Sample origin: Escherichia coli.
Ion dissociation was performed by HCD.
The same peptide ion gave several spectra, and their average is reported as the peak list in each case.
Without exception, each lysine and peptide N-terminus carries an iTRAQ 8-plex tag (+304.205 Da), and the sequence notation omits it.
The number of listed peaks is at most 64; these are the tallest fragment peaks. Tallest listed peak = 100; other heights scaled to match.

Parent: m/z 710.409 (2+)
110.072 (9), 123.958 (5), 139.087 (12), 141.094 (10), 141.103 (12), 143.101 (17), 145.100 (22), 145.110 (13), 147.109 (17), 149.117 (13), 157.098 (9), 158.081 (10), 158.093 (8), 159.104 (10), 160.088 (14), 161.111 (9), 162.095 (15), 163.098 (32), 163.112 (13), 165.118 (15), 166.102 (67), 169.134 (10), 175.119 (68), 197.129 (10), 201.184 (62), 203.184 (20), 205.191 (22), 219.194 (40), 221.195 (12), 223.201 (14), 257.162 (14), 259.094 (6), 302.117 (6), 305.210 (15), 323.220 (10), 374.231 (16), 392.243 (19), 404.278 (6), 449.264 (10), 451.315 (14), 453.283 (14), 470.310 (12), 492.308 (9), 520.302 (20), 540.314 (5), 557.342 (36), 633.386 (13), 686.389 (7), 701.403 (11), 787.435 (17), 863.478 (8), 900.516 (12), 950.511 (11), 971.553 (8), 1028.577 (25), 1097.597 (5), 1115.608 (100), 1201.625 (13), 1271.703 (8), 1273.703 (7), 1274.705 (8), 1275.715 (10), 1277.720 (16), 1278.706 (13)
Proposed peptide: SGALTESPVVR
Probability correct: 99%
Mods: only the fixed ones
Theoretical neutral mass: 1418.8036 Da
Explained intensity: 31%
Cleavages seen: 8 of 10
From protein: Putative NAD(P)H nitroreductase YdjA (ydjA, P0ACY1)
Labelled peaks: y1 175.12 | y5 557.34 | y10 1028.58 | b3 520.30 | b1 392.24 | y7 787.44 | cleaved tag 305.21 | y4-NH3 453.28 | y2-NH3 257.16 | b4 633.39 | y4 470.31 | y8 900.52 | parent-H2O++ 701.40 | b7 950.51 | b2 449.26 | a3 492.31 | y1-NH3 158.09 | b6 863.48 | y9 971.55 | y6 686.39 | y5-NH3 540.31